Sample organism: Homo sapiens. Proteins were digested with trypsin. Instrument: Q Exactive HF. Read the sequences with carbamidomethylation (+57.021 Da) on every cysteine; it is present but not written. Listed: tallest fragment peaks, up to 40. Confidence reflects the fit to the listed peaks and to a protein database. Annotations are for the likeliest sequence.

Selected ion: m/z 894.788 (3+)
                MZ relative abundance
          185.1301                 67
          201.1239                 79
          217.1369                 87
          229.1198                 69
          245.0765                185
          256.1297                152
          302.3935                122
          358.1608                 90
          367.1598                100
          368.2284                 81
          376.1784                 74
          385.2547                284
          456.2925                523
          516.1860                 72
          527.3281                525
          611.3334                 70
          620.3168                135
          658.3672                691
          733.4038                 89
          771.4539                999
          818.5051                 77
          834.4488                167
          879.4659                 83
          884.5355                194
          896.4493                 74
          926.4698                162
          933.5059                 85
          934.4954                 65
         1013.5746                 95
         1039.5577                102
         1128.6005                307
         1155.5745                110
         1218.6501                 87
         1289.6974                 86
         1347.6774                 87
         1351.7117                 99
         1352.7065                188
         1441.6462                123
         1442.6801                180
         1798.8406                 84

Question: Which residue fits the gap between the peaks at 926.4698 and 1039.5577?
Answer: The step is 113.0879; leucine or isoleucine (L/I) has residue mass 113.0841 and matches it.

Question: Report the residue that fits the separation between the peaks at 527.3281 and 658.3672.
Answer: The residue mass of methionine (M) is 131.0405, which matches the gap of 131.0391.

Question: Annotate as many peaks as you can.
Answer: {"y3 +PLR": 385.2547, "y4 +A": 456.2925, "y5 +A": 527.3281, "y6 +M": 658.3672, "y7 +I": 771.4539, "y8 +I": 884.5355, "y9 +E": 1013.5746, "y10 +D": 1128.6005, "b6": 611.3334, "b9 +LSD": 926.4698, "b10 +L": 1039.5577, "b14": 1441.6462, "y3-NH3": 368.2284, "LS internal": 201.1239, "DL internal": 229.1198, "DE internal": 245.0765, "LDE internal": 358.1608}

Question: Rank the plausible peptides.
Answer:
#1 FGGVLHLSDLDDDGLDEIIMAAPLR [0.99]

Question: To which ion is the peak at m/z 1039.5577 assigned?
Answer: That's b10 at m/z 1039.5577, in other words the first 10 residues (FGGVLHLSDL), charge 1+.